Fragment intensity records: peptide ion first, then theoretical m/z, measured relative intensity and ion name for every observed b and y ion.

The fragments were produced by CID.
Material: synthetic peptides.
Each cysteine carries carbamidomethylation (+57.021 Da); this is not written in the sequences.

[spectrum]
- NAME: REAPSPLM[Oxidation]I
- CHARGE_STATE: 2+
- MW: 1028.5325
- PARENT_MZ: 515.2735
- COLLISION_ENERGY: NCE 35
Peak m/z | int | Annotation
:-: | :-: | :-:
449.73 | 1.000 | b8++
541.27 | 0.470 | b5
489.27 | 0.357 | y4
751.41 | 0.298 | b7
279.14 | 0.182 | y2
357.19 | 0.129 | b3
898.45 | 0.126 | b8
673.36 | 0.087 | y6
376.21 | 0.059 | b7++
286.15 | 0.019 | b2
744.40 | 0.013 | y7
319.67 | 0.012 | b6++
392.22 | 0.011 | y3
576.31 | 0.011 | y5
454.24 | 0.010 | b4
638.33 | 0.005 | b6
271.14 | 0.003 | b5++
873.44 | 0.001 | y8

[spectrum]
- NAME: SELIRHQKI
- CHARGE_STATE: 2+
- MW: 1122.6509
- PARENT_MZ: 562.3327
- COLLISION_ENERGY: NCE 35
Peak m/z | int | Annotation
:-: | :-: | :-:
496.79 | 1.000 | b8++
454.30 | 0.233 | y7++
864.47 | 0.207 | b7
736.41 | 0.199 | b6
432.74 | 0.131 | b7++
599.35 | 0.102 | b5
681.42 | 0.101 | y5
330.17 | 0.077 | b3
260.20 | 0.074 | y2
217.08 | 0.070 | b2
794.50 | 0.069 | y6
525.31 | 0.052 | y4
397.75 | 0.041 | y6++
907.58 | 0.037 | y7
388.26 | 0.025 | y3
518.82 | 0.021 | y8++
443.25 | 0.017 | b4
341.21 | 0.009 | y5++
368.71 | 0.006 | b6++
992.56 | 0.002 | b8
263.16 | 0.001 | y4++

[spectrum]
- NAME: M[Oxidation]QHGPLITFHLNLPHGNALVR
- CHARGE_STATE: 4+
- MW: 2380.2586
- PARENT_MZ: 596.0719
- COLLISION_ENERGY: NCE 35
Peak m/z | int | Annotation
:-: | :-: | :-:
703.36 | 1.000 | b12++
703.37 | 1.000 | b19+++
657.04 | 0.467 | y18+++
670.88 | 0.440 | y12++
447.59 | 0.332 | y12+++
447.73 | 0.332 | b8++
629.37 | 0.321 | y6
759.90 | 0.239 | b13++
567.99 | 0.211 | y15+++
863.48 | 0.191 | y8
744.42 | 0.188 | y13++
794.94 | 0.172 | y14++
584.97 | 0.157 | b15+++
545.81 | 0.141 | y10++
602.35 | 0.127 | y11++
496.61 | 0.099 | y13+++
432.25 | 0.098 | y8++
572.35 | 0.093 | y5
793.40 | 0.091 | b7
680.32 | 0.085 | b6
646.33 | 0.084 | b11++
530.30 | 0.083 | y14+++
851.48 | 0.082 | y15++
766.43 | 0.079 | y7
808.42 | 0.071 | b14++
641.99 | 0.068 | b17+++
956.55 | 0.064 | y17++
383.72 | 0.059 | y7++
736.39 | 0.054 | b20+++
1041.52 | 0.049 | b9
567.23 | 0.046 | b5
638.04 | 0.046 | y17+++
589.79 | 0.046 | b10++
413.16 | 0.044 | b3
745.42 | 0.042 | y20+++
276.10 | 0.039 | b2
665.67 | 0.036 | b18+++
1090.61 | 0.036 | y10
458.31 | 0.035 | y4
894.45 | 0.035 | b8
539.29 | 0.032 | b14+++
976.57 | 0.030 | y9
387.27 | 0.029 | y3
470.18 | 0.026 | b4
985.06 | 0.026 | y18++
521.26 | 0.022 | b9++
397.20 | 0.022 | b7++
506.93 | 0.021 | b13+++
488.79 | 0.020 | y9++
1054.55 | 0.017 | b19++
962.49 | 0.016 | b17++
235.59 | 0.014 | b4++
605.68 | 0.014 | y16+++
431.23 | 0.014 | b11+++
274.19 | 0.013 | y2
175.12 | 0.011 | y1
1203.70 | 0.011 | y11
1053.59 | 0.010 | y19++
288.50 | 0.010 | y8+++
393.53 | 0.010 | b10+++
207.08 | 0.010 | b3++
469.24 | 0.010 | b12+++
905.46 | 0.009 | b16++
998.00 | 0.008 | b18++
194.14 | 0.006 | y3++
284.12 | 0.005 | b5++
256.15 | 0.003 | y7+++
1178.58 | 0.003 | b10
364.21 | 0.003 | y10+++
1340.75 | 0.002 | y12
315.19 | 0.002 | y6++
1104.08 | 0.001 | b20++
1117.62 | 0.001 | y20++
1405.70 | 0.001 | b12

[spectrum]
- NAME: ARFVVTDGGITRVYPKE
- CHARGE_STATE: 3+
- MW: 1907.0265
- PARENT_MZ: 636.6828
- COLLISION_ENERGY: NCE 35
Peak m/z | int | Annotation
:-: | :-: | :-:
768.42 | 1.000 | b14++
789.43 | 0.355 | b7
880.99 | 0.286 | b16++
686.89 | 0.225 | b13++
560.31 | 0.220 | y10++
373.21 | 0.159 | y3
573.35 | 0.135 | b5
617.82 | 0.134 | y11++
816.95 | 0.110 | b15++
903.47 | 0.090 | b9
674.40 | 0.076 | b6
892.49 | 0.063 | y7
536.27 | 0.054 | y4
791.44 | 0.051 | y6
474.28 | 0.047 | b4
846.45 | 0.046 | b8
276.16 | 0.041 | y2
717.88 | 0.038 | y13++
840.95 | 0.037 | y15++
395.22 | 0.037 | b7++
767.42 | 0.033 | y14++
559.30 | 0.029 | b11++
531.80 | 0.027 | y9++
503.29 | 0.025 | y8++
668.35 | 0.025 | y12++
508.78 | 0.022 | b10++
1016.55 | 0.021 | b10
1005.57 | 0.020 | y8
452.24 | 0.013 | b9++
423.73 | 0.012 | b8++
228.15 | 0.011 | b2
1062.59 | 0.011 | y9
1234.64 | 0.010 | y11
375.21 | 0.010 | b3
396.22 | 0.010 | y6++
337.70 | 0.009 | b6++
1117.60 | 0.007 | b11
1119.62 | 0.005 | y10
318.17 | 0.004 | y5++
187.11 | 0.003 | y3++
287.18 | 0.002 | b5++
1335.69 | 0.002 | y12
188.11 | 0.001 | b3++
1535.83 | 0.001 | b14